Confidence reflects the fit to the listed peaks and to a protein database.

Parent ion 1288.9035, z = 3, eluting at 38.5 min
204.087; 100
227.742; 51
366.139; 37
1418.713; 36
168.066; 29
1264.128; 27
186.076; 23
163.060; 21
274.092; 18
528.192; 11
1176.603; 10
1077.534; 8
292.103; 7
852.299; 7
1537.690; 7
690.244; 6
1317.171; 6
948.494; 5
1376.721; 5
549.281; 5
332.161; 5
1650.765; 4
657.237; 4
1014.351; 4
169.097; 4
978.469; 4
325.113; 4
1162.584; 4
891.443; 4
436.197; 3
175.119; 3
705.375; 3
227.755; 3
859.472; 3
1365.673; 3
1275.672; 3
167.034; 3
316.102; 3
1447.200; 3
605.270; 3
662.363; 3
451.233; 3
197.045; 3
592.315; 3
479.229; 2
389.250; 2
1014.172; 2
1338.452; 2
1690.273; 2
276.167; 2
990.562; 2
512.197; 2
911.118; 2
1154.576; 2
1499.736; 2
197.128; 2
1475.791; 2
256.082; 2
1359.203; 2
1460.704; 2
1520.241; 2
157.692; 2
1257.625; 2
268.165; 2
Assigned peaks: y1 +R at 175.119, y2 +T at 276.167, y3 +I at 389.250, y6 +GC[+57.0215]V at 705.375, y8 +GE at 891.443, y9 +S at 978.469, b9 at 990.562, b2-H2O at 197.128, b3-H2O at 268.165, b8-H2O at 859.472, oxonium HexNAc-2H2O at 168.066, oxonium HexNAc-H2O at 186.076, oxonium HexNAc at 204.087, oxonium HexHexNAc at 366.139, oxonium Hex2HexNAc at 528.192, Y0^2+ at 1162.584, Y1^2+ at 1264.128, Y2^2+ at 1365.673, int(AP) at 169.097, int(PAY) at 332.161, int(PAYF) at 479.229, int(PAYFI) at 592.315
Likeliest peptide: ITAPAYFILGGNQSGEGC[+57.0215]VITR plus an N-glycan near 1541 Da; its composition is open 0.90

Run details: For digestion, trypsin was used. Fragmented using HCD.